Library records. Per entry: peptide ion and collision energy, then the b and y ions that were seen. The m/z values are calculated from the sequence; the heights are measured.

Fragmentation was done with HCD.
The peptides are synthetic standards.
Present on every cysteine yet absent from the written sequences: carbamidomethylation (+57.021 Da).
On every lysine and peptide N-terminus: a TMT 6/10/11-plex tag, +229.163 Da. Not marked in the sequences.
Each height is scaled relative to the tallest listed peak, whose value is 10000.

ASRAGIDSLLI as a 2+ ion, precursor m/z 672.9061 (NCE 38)
132.10 <400> <y1> / 245.19 <1200> <y2> / 301.21 <200> <b1> / 336.70 <100> <b5++> / 393.25 <200> <b6++> / 450.76 <10000> <b7++>
494.27 <3899> <b8++> / 544.34 <100> <b3> / 550.82 <4600> <b9++> / 607.36 <3501> <b10++> / 672.40 <600> <b5> / 673.41 <7300> <y6>
900.51 <600> <b7> / 987.54 <600> <b8> / 1044.60 <100> <y10> / 1100.63 <600> <b9> / 1213.71 <100> <b10>

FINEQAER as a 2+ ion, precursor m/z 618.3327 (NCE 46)
175.12 <10000> <y1> / 304.16 <800> <y2> / 375.20 <1500> <y3> / 377.24 <7998> <b1> / 430.22 <200> <y7++> / 490.32 <4600> <b2>
503.26 <2300> <y4> / 604.37 <5898> <b3> / 632.30 <700> <y5> / 733.41 <3601> <b4> / 746.34 <1100> <y6> / 859.43 <1200> <y7>
861.47 <1300> <b5> / 932.50 <200> <b6>

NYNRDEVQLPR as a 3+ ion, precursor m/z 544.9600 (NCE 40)
175.12 <6738> <y1> / 193.13 <105> <y3++> / 272.17 <5894> <y2> / 344.21 <4946> <b1> / 385.26 <2737> <y3> / 389.21 <947> <b4++>
446.73 <3894> <b5++> / 506.78 <421> <y8++> / 507.28 <3894> <b2> / 511.25 <8105> <b6++> / 513.31 <5054> <y4> / 560.78 <4421> <b7++>
563.80 <316> <y9++> / 612.38 <4736> <y5> / 621.32 <2527> <b3> / 624.81 <10000> <b8++> / 645.33 <947> <y10++> / 681.35 <1158> <b9++>
729.88 <1263> <b10++> / 741.43 <3579> <y6> / 856.45 <3474> <y7> / 892.45 <105> <b5> / 1021.49 <632> <b6> / 1120.56 <1053> <b7>
1248.62 <632> <b8>

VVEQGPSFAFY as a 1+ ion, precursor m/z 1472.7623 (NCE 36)
329.15 <300> <y2> / 329.24 <10000> <b1> / 428.31 <6499> <b2> / 557.35 <9399> <b3> / 685.41 <6099> <b4> / 731.34 <200> <y6>
742.43 <3899> <b5> / 839.48 <400> <b6> / 926.51 <2000> <b7> / 1073.58 <1400> <b8> / 1144.62 <1000> <b9> / 1291.69 <200> <b10>

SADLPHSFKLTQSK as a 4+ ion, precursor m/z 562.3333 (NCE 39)
317.20 <238> <b1> / 376.28 <3809> <y1> / 388.24 <357> <b2> / 425.73 <1190> <b6++> / 463.31 <1428> <y2> / 469.25 <714> <b7++>
481.28 <952> <b9+++> / 503.27 <10000> <b3> / 511.98 <833> <y9+++> / 518.97 <595> <b10+++> / 544.33 <476> <y10+++> / 581.88 <1071> <y6++>
582.02 <238> <y11+++> / 591.37 <1310> <y3> / 595.34 <238> <b12+++> / 616.35 <7021> <b4> / 624.35 <119> <b13+++> / 655.42 <2142> <y7++>
692.41 <1666> <y4> / 698.93 <5713> <y8++> / 713.40 <595> <b5> / 767.46 <1786> <y9++> / 805.50 <833> <y5> / 815.99 <714> <y10++>

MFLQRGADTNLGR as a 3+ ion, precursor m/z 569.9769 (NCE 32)
175.12 <6562> <y1> / 232.14 <1406> <y2> / 345.22 <1250> <y3> / 361.21 <4219> <b1> / 453.27 <1406> <b5++> / 459.27 <1406> <y4>
481.78 <312> <b6++> / 508.28 <8125> <b2> / 517.29 <781> <b7++> / 544.28 <625> <y10++> / 560.32 <8906> <y5> / 574.81 <10000> <b8++>

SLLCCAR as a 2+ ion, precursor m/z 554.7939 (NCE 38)
175.12 <8101> <y1> / 246.16 <1500> <y2> / 317.20 <4099> <b1> / 406.19 <1400> <y3> / 430.29 <7998> <b2> / 543.37 <10000> <b3>
566.22 <2300> <y4> / 679.30 <2600> <y5> / 703.40 <5298> <b4> / 792.39 <2900> <y6> / 863.43 <3101> <b5>